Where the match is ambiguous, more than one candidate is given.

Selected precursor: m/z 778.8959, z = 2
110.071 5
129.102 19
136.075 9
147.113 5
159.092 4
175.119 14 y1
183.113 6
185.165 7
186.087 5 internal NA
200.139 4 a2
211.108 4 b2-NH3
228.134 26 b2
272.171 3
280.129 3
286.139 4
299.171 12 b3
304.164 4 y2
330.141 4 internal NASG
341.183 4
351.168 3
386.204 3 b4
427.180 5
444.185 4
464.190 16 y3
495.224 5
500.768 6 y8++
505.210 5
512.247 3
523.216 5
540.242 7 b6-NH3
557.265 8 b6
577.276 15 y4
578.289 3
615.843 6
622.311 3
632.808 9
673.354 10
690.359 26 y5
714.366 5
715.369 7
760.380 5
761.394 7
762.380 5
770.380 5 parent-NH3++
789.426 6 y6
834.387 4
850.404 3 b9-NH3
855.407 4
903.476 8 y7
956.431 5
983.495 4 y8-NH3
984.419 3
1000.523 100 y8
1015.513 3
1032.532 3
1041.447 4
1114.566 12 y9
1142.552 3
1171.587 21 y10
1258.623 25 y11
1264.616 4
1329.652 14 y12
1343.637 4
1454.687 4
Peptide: LNASGNPNVLLC(cam)ER, 0.99
Formula: C64H109N21O22S | Theoretical neutral mass: 1555.7777 Da | Precursor error: -0.3 ppm | Matched intensity: 64% | Bonds covered: 12 of 13 | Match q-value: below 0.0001

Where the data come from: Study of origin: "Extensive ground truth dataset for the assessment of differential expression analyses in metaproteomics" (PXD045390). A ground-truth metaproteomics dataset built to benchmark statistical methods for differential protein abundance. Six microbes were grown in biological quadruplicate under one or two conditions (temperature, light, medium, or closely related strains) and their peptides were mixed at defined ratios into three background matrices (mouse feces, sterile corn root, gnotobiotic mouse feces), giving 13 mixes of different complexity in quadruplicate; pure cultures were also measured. The sample was digested using trypsin. The spectra come from Orbitrap Exploris 480, and fragmentation was by HCD.